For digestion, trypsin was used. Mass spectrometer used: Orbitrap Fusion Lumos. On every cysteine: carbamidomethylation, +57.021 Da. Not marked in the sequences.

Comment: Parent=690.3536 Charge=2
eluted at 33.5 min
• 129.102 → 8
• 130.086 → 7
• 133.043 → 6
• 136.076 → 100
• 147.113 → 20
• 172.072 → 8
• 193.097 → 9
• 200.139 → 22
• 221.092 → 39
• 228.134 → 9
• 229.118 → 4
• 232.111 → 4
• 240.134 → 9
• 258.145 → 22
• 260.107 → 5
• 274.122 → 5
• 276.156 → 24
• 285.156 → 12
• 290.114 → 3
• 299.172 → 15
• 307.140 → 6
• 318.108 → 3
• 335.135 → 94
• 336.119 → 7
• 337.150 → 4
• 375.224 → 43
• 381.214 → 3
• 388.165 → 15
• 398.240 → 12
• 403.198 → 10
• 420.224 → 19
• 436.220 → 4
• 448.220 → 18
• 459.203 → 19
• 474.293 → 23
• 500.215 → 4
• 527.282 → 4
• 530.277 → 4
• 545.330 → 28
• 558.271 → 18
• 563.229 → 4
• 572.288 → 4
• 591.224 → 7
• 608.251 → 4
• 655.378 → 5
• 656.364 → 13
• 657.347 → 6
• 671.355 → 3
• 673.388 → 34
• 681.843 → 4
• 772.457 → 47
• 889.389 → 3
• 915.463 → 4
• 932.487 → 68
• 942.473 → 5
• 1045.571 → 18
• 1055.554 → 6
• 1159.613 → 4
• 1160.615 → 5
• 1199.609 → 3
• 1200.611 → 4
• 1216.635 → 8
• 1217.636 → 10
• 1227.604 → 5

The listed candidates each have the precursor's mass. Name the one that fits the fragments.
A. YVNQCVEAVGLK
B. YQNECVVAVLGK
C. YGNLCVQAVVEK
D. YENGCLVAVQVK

C (YGNLCVQAVVEK). Looking at matched b and y ions, we get 2 for A, 2 for B, 15 for C and 2 for D.

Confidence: 0.99
Labelled peaks: 147.113 -> y1; 276.156 -> y2; 375.224 -> y3; 474.293 -> y4; 545.330 -> y5; 673.388 -> y6; 772.457 -> y7; 932.487 -> y8; 1045.571 -> y9; 1159.613 -> y10; 1216.635 -> y11; 221.092 -> b2; 335.135 -> b3; 448.220 -> b4; 608.251 -> b5; 129.102 -> y1-H2O; 130.086 -> y1-NH3; 258.145 -> y2-H2O; 655.378 -> y6-H2O; 656.364 -> y6-NH3; 915.463 -> y8-NH3; 1199.609 -> y11-NH3; 318.108 -> b3-NH3; 591.224 -> b5-NH3; 889.389 -> b8-NH3; 193.097 -> a2; 307.140 -> a3; 420.224 -> a4; 681.843 -> prec-NH3++; 172.072 -> GN internal; 200.139 -> NL-CO internal; 228.134 -> NL internal; 229.118 -> VE internal; 232.111 -> CV-CO internal; 260.107 -> CV internal; 274.122 -> LC internal; 285.156 -> GNL internal; 299.172 -> VQA internal; 388.165 -> NLC internal; 398.240 -> VQAV internal; 459.203 -> CVQA internal; 133.043 -> immonium C(cam); 136.076 -> immonium Y; 1160.615 -> y10 M+1; 1200.611 -> y11-NH3 M+1; 1217.636 -> y11 M+1